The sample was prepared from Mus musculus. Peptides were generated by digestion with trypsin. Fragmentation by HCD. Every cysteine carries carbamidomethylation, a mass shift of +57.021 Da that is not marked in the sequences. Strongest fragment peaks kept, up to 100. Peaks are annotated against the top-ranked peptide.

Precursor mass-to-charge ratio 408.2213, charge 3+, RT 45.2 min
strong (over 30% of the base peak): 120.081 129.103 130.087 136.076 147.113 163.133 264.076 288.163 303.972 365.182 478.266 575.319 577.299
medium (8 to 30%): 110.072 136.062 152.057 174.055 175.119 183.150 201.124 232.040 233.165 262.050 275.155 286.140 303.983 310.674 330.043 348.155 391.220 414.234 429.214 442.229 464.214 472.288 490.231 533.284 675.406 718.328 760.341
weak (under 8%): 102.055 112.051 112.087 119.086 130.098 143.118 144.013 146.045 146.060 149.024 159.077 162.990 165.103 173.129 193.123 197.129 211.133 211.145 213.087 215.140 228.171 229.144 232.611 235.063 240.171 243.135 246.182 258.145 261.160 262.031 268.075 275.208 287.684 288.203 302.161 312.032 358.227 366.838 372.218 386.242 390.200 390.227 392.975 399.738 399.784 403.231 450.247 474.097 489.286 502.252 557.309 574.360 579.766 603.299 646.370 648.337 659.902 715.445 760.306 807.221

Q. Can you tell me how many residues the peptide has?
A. It has 10 residues.

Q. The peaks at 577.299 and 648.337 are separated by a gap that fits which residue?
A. Delta = 71.038; match: alanine (A) (residue mass 71.037).

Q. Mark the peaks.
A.
- 129.10: y1-H2O
- 130.09: y1-NH3
- 136.08: imm(Y)
- 147.11: y1
- 232.61: b4++
- 286.14: int(GDL)
- 288.16: y4++
- 348.16: y2-NH3
- 365.18: y2
- 414.23: int(KGDL)
- 429.21: int(PLW(+31.99))
- 464.21: b4
- 478.27: y3
- 557.31: y4-H2O
- 575.32: y4
- 577.30: b5
- 648.34: b6

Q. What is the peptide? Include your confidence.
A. {"YKGDLAPLW(+31.99)K": 0.90}

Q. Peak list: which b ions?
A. b4, b5 and b6.